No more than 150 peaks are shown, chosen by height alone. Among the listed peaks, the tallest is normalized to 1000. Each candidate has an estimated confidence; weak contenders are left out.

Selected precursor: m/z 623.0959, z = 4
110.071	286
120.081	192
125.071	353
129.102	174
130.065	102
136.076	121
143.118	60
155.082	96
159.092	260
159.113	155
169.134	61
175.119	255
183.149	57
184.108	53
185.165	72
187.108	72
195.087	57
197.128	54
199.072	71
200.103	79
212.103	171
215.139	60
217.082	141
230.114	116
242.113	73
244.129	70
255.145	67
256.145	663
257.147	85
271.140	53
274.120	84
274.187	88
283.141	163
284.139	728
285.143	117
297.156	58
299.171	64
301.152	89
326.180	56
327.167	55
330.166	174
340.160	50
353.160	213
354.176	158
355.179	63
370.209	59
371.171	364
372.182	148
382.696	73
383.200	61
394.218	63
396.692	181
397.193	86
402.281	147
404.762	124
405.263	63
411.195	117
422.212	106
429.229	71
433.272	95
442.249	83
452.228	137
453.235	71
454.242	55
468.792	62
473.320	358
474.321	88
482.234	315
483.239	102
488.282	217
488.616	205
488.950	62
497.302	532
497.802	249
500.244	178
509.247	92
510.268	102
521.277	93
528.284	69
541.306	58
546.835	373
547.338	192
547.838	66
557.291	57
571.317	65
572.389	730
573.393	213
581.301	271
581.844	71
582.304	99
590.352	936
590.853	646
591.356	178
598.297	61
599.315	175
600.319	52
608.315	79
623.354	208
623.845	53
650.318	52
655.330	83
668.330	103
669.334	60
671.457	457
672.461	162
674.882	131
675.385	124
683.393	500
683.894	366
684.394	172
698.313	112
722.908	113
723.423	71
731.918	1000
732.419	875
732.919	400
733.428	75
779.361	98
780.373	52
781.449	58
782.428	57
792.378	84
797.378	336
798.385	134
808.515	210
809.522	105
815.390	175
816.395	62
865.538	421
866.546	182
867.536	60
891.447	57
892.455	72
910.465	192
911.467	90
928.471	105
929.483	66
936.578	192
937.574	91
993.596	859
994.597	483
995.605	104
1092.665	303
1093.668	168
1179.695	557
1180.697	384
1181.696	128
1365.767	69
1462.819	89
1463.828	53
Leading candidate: AGTAAGAVSELVPWSVGAGHVVAKVR
Match probability: 99%
Other contenders: -
PTMs: none; Bonds covered: 20 of 25; Precursor neutral mass: 2488.354 Da
Marked peaks: [(110.071, "immonium H"), (159.092, "immonium W"), (159.113, "internal VS-28"), (169.134, "internal VP-28"), (175.119, "y1"), (187.108, "internal VS"), (195.087, "internal GH"), (197.128, "internal VP"), (199.072, "internal SE-18"), (200.103, "internal AAG"), (212.103, "b3-18"), (217.082, "internal SE"), (230.114, "b3"), (244.129, "internal TAA"), (256.145, "internal PW-28"), (257.147, "internal PW-28 13C"), (271.140, "internal AAGA"), (274.120, "internal WS"), (274.187, "y2"), (283.141, "b4-18"), (284.139, "internal PW"), (285.143, "internal PW 13C"), (299.171, "internal AGAV"), (301.152, "b4"), (330.166, "internal SEL"), (353.160, "internal PWS-18"), (354.176, "b5-18"), (355.179, "b5-18 13C"), (371.171, "internal PWS"), (402.281, "y3"), (404.762, "y7^2"), (405.263, "y7^2 13C"), (411.195, "b6-18"), (433.272, "y8^2"), (468.792, "y9^2"), (473.320, "y4"), (474.321, "y4 13C"), (482.234, "b7-18"), (483.239, "b7-18 13C"), (488.282, "y14^3"), (488.616, "y14^3 13C"), (488.950, "y14^3 13C2"), (497.302, "y10^2"), (497.802, "y10^2 13C"), (500.244, "b7"), (546.835, "y11^2"), (547.338, "y11^2 13C"), (547.838, "y11^2 13C2"), (571.317, "a8"), (572.389, "y5"), (573.393, "y5 13C"), (581.301, "b8-18"), (581.844, "y12-17^2"), (582.304, "b8-18 13C"), (590.352, "y12^2"), (590.853, "y12^2 13C"), (591.356, "y12^2 13C2"), (598.297, "internal PWSVGA"), (599.315, "b8"), (600.319, "b8 13C"), (668.330, "b9-18"), (669.334, "b9-18 13C"), (671.457, "y6"), (672.461, "y6 13C"), (674.882, "y13-17^2"), (675.385, "y13-17^2 13C"), (683.393, "y13^2"), (683.894, "y13^2 13C"), (684.394, "y13^2 13C2"), (722.908, "y14-18^2"), (731.918, "y14^2"), (732.419, "y14^2 13C"), (732.919, "y14^2 13C2"), (733.428, "y14^2 13C3"), (781.449, "y15^2"), (797.378, "b10-18"), (798.385, "b10-18 13C"), (808.515, "y7"), (809.522, "y7 13C"), (815.390, "b10"), (816.395, "b10 13C"), (865.538, "y8"), (866.546, "y8 13C"), (910.465, "b11-18"), (911.467, "b11-18 13C"), (928.471, "b11"), (936.578, "y9"), (937.574, "y9 13C"), (993.596, "y10"), (994.597, "y10 13C"), (995.605, "y10 13C2"), (1092.665, "y11"), (1093.668, "y11 13C"), (1179.695, "y12"), (1180.697, "y12 13C"), (1181.696, "y12 13C2"), (1365.767, "y13"), (1462.819, "y14"), (1463.828, "y14 13C")]

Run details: Sample details: run type: standard. Dissociation method: HCD. Material: synthetic peptides.